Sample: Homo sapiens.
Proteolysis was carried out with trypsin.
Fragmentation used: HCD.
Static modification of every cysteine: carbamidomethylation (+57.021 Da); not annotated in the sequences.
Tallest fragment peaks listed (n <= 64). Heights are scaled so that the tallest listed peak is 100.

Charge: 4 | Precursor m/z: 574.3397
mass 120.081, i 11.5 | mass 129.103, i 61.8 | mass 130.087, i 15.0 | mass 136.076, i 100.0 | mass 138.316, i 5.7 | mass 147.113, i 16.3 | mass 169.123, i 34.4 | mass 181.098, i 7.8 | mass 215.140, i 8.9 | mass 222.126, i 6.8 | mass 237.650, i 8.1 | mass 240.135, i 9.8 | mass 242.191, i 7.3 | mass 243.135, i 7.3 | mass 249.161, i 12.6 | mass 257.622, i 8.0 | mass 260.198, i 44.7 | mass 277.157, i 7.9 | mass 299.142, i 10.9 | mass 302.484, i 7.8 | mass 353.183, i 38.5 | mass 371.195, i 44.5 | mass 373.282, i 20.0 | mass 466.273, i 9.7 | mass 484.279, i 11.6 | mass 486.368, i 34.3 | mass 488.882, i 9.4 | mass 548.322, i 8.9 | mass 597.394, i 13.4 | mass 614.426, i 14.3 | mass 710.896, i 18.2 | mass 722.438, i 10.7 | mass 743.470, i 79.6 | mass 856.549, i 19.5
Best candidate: QKTLHKKTFYYLEQLILK (highly likely)
Modified residues: none | Molecular formula: C110H176N26O27 | Theoretical neutral mass: 2293.3198 Da | Bonds covered: 7 of 17 | Precursor neutral mass: 2293.330 Da | Order not fixed by the main ion series: Q1-Y11
Annotated peaks: [(136.076, "immonium Y"), (743.470, "y6"), (129.103, "y1-H2O"), (260.198, "y2"), (371.195, "int LEQ"), (353.183, "int LEQ-H2O"), (486.368, "y4"), (373.282, "y3"), (856.549, "y7"), (710.896, "b11-H2O^2"), (147.113, "y1"), (130.087, "y1-NH3"), (614.426, "y5"), (597.394, "y5-NH3"), (249.161, "int YL-CO"), (484.279, "int LEQL"), (120.081, "immonium F"), (240.135, "b2-NH3"), (215.140, "int TL"), (548.322, "b9-NH3^2"), (277.157, "int YL"), (243.135, "int LE")]